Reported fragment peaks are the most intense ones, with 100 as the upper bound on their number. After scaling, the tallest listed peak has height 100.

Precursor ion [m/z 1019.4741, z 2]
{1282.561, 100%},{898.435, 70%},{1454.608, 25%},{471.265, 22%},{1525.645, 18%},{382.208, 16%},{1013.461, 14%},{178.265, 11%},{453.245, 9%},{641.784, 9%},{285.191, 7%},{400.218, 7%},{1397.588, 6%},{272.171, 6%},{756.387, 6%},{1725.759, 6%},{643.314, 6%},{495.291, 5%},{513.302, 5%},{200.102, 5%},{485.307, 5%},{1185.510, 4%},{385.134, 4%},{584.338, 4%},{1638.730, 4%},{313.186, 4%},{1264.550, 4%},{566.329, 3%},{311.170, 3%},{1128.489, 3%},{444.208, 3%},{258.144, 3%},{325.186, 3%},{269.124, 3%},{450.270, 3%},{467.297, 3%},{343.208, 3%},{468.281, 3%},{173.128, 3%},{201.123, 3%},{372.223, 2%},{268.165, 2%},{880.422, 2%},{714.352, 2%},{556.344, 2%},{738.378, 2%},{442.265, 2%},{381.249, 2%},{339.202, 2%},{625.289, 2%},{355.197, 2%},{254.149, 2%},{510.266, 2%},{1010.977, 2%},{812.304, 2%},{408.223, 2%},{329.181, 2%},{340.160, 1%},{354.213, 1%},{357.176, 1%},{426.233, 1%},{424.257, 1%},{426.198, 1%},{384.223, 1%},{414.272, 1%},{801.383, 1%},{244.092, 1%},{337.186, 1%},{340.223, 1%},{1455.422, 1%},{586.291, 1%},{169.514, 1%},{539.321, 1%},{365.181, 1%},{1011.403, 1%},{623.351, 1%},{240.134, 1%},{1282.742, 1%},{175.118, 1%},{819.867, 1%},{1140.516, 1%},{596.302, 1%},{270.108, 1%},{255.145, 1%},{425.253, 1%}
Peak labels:
175.118,y1
272.171,y2
343.208,y3
471.265,y5
586.291,y6
643.314,y7
714.352,y8
801.383,y9
898.435,y10
1013.461,y11
1128.489,y12
1185.510,y13
1282.561,y14
641.784,y14²⁺
1397.588,y15
1454.608,y16
1525.645,y17
1638.730,y18
819.867,y18²⁺
1725.759,y19
200.102,b3
313.186,b4
400.218,b5
513.302,b6
584.338,b7
756.387,b9
1140.516,b13
255.145,y2-NH3
880.422,y10-H2O
1264.550,y14-H2O
382.208,b5-H2O
495.291,b6-H2O
566.329,b7-H2O
623.351,b8-H2O
738.378,b9-H2O
285.191,a4
372.223,a5
485.307,a6
556.344,a7
173.128,internal LS-CO
201.123,internal LS
240.134,internal AAP
244.092,internal AGD
258.144,internal GLS
270.108,internal GDP
329.181,internal AGLS
357.176,internal LAGD
385.134,internal DPGD
Putative peptide: AAGLSLAGDPGDDPSAGDGAAPR
ID confidence: 0.99
Mods: none | Theoretical neutral mass: 2036.9399 Da | Bonds covered: 19 of 22 | Precursor neutral mass: 2036.934 Da

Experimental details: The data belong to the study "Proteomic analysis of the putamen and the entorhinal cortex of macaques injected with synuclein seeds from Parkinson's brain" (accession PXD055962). Conditions of this sample: organism: Papio (baboon). The digest was prepared with trypsin. Mass spectrometer: Orbitrap Fusion Lumos. Fragmentation method: HCD.